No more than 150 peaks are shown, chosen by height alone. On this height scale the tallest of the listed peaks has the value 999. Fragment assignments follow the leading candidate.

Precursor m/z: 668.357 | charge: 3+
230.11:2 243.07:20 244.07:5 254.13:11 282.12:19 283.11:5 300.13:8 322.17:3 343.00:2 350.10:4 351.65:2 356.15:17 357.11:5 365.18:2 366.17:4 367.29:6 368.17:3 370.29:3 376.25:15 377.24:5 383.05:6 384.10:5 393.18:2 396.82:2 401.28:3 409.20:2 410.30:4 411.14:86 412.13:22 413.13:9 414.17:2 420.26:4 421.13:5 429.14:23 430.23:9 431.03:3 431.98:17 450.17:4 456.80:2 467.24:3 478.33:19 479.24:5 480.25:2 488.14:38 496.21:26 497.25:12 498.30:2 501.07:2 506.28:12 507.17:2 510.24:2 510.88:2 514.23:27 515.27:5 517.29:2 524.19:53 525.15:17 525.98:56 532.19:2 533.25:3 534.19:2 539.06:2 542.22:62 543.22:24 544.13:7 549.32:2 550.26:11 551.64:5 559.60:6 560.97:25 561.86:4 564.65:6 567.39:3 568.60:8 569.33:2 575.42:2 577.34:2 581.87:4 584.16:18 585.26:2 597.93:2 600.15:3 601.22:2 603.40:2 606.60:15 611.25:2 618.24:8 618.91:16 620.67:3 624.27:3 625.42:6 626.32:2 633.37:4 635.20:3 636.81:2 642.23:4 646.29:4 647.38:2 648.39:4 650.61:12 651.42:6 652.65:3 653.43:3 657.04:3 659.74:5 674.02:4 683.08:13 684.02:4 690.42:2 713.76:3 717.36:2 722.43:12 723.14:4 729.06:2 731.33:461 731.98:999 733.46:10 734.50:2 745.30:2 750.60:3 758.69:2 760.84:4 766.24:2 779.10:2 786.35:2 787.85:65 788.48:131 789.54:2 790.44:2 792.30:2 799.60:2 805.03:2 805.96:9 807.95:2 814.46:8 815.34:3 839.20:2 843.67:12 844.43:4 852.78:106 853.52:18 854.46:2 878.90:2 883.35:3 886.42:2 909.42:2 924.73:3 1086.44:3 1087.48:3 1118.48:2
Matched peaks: 411.14 (b4-H2O), 412.13 (b4-H2O isotope), 429.14 (b4), 430.23 (b4 isotope), 488.14 (y8+++), 496.21 (y4++), 514.23 (a5), 524.19 (b5-H2O), 525.15 (b5-H2O isotope), 525.98 (y9+++), 542.22 (b5), 543.22 (b5 isotope), 560.97 (y5++), 731.33 (y8++), 787.85 (y9++), 852.78 (y10++)
Suggested sequence: EGLELPEDEEEK[+229.1629]K[+229.1629] (almost certain, 99%)
Mods: a TMT 6/10/11-plex tag on K12 and a TMT 6/10/11-plex tag on K13
Theoretical neutral mass: 2002.0512 Da
Backbone bonds with an ion: 5 of 12
Measured neutral mass: 2002.049 Da
Residues the ladder does not order: E1-L3, P6-D8, E10-K13

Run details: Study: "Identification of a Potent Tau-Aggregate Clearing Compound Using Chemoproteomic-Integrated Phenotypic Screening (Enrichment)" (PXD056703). Derived from Homo sapiens. Experimental condition: strain: SH-SY5Y; material: cell lysate; extract: streptavidin enrichment of probe-labelled proteins. The sample was digested using trypsin. Acquisition: CID on Orbitrap Fusion Lumos. The fragment scans are low resolution (about ±0.5 m/z).